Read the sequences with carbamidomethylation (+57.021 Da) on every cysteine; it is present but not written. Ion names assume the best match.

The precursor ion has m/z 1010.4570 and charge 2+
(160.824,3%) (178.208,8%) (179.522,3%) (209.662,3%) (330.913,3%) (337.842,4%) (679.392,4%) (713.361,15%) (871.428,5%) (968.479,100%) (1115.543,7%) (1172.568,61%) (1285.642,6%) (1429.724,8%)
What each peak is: y(7) = 713.361, y(9) = 871.428, y(10) = 968.479, y(11) = 1115.543, y(12) = 1172.568, y(13) = 1285.642, y(15) = 1429.724
Proposed sequence: GDTGEMGSIGFPGTPGETGPR
Estimated probability: 0.90
Not ruled out: n/a
PTMs: none; Elemental formula: C84H130N24O32S; Monoisotopic mass: 2018.9004 Da; Precursor error: -0.5 ppm; Protein's organism: Trichoplusia ni; Neutral mass: 2018.899 Da; Residues the ladder does not order: G1-M6, G7-S8, G13-T14, P15-R21

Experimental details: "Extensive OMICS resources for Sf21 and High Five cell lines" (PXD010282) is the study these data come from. The study covers Spodoptera frugiperda and Trichoplusia ni. The sample: strain: High Five; material: cells; extract: tryptic peptides, high pH reversed-phase prefractionated; method: MaxQuant Andromeda peak list, HCD FTMS. Digest: trypsin. These are deconvoluted peaks, so an ion of higher charge, the precursor included, can appear at its 1+ m/z.